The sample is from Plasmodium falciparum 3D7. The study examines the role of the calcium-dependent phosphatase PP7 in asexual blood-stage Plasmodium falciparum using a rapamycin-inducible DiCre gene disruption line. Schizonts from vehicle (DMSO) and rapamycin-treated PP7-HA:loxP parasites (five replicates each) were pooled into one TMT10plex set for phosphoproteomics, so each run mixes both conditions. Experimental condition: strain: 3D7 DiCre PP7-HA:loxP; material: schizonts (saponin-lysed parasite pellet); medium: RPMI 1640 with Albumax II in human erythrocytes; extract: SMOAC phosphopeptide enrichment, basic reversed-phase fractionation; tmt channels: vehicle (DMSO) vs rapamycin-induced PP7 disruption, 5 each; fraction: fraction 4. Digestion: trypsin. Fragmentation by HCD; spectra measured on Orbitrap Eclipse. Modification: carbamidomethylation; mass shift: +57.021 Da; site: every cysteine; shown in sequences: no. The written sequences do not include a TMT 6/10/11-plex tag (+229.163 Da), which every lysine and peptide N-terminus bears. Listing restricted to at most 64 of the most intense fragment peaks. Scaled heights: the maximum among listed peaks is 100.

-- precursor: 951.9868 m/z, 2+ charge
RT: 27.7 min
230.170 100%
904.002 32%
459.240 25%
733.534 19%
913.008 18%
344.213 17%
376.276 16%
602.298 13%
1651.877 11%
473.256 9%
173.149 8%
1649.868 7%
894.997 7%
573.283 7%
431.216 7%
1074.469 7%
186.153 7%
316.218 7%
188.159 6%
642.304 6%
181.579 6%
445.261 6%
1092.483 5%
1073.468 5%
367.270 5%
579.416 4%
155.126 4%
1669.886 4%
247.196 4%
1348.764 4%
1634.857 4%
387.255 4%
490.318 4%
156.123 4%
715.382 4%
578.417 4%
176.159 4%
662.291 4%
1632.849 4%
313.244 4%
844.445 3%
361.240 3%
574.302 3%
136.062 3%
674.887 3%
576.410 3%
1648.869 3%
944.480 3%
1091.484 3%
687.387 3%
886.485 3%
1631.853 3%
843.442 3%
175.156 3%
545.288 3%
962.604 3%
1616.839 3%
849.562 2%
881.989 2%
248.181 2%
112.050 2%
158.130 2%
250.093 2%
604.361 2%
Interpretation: NEELQNNNNNNK (very high)
PTMs: only the fixed ones
Theoretical neutral mass: 1901.9597 Da
Mass error: -0.3 ppm
Explained intensity: 38%
Backbone bonds with an ion: 8 of 11
From protein: Proline--tRNA ligase (proRS, Q8I5R7)
Position in protein: 199-210
Observed mass: 1901.959 Da
Stretches of unproven order: none
Peaks accounted for:
mz,ion
376.276,y1+
490.318,y2+
604.361,y3+
344.213,b1+
473.256,b2+
602.298,b3+
715.382,b4+
843.442,b5+
316.218,a1+
445.261,a2+
574.302,a3+
687.387,a4+
230.170,intact tag